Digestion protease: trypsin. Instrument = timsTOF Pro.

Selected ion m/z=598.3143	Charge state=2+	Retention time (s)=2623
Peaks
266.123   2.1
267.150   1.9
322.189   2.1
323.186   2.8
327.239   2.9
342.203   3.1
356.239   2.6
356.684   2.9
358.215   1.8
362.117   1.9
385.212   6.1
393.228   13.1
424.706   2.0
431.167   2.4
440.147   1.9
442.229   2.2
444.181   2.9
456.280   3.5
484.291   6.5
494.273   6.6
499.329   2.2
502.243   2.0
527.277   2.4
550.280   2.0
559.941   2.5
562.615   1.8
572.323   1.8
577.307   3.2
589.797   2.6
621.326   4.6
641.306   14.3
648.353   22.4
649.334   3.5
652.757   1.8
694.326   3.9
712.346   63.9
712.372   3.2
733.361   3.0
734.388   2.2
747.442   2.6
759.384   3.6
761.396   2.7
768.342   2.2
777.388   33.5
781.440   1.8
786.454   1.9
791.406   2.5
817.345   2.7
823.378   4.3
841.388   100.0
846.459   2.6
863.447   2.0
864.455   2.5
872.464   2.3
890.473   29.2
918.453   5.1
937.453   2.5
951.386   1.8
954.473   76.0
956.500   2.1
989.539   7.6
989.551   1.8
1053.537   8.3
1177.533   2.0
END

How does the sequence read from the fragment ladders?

Given a precursor m/z of 598.3143 and a charge of 2+, the neutral mass equals 1194.614 Da.

y series, C-terminal residue first, counted from water plus a proton (19.018):
y2 322.189: +303.171 = a gap (could be F + R, in either order)
y3 393.228: +71.039 = A
y4 494.273: +101.045 = T
y5 641.306: +147.033 = M(+15.99)
y6 712.346: +71.040 = A
y7 841.388: +129.042 = E
y8 954.473: +113.085 = L/I
y9 1053.537: +99.064 = V
Last y -> MH+ (whole peptide): 142.08 = maybe A + A

The steps fix [142.08]VLEAM[Oxidation]TA[303.171], where a mass stands for residues that they leave open. Leu and Ile weigh the same, so both are written L.

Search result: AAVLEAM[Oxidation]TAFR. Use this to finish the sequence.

AA weighs 142.074, for the gap of 142.08.
FR weighs 303.170, for the gap of 303.171.
Calculated mass 1194.607 Da; observed 1194.614 Da.

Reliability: near certain
Fragment ions: 322.189 -> y2, 342.203 -> internal-VLE, 393.228 -> y3, 494.273 -> y4, 527.277 -> y9 2+, 577.307 -> y5-CH4SO, 589.797 -> parent-NH3 2+, 641.306 -> y5, 694.326 -> y6-H2O, 712.346 -> y6, 777.388 -> y7-CH4SO, 823.378 -> y7-H2O, 841.388 -> y7, 890.473 -> y8-CH4SO, 937.453 -> y8-NH3, 954.473 -> y8, 989.539 -> y9-CH4SO, 1053.537 -> y9